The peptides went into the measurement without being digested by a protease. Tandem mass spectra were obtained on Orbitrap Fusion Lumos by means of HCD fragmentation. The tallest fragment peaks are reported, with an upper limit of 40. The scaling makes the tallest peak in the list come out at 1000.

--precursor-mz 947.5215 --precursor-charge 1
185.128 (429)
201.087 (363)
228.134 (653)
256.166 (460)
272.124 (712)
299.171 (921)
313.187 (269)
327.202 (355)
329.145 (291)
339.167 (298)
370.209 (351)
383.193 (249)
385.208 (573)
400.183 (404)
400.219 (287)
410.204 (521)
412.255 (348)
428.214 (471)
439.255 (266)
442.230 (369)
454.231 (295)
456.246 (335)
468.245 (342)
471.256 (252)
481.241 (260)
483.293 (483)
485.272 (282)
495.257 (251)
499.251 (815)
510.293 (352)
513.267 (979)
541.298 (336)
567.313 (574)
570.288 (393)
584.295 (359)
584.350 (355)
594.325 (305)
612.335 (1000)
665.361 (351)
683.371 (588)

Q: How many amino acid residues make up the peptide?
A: The peptide is 10 residues long.

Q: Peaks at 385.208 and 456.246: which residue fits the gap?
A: The gap comes to 71.038. The residue that fits is alanine (A), residue mass 71.037.

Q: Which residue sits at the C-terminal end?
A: Phenylalanine, written F.

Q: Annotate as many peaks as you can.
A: b2 at 185.13, b3 at 256.17, b4 at 385.21, b5 at 456.25, b6 at 513.27, b7 at 612.34, b8 at 683.37, b6-H2O at 495.26, b7-H2O at 594.33, b8-H2O at 665.36, a6 at 485.27, int AGV at 228.13, int AEA at 272.12, int AGVA at 299.17, int GVAV at 327.20, int AEAG at 329.15

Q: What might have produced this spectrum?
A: ALAEAGVAVF - almost certain

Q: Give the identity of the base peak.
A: m/z 612.335 is b7: the first 7 residues (ALAEAGV), charge 1+.

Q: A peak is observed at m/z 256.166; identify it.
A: The ion observed at m/z 256.166 is b3. It represents the first 3 residues (ALA), charge 1+.

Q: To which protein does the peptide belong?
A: S-adenosylhomocysteine hydrolase-like protein 1 (AHCYL1, O43865), residues 189 to 198.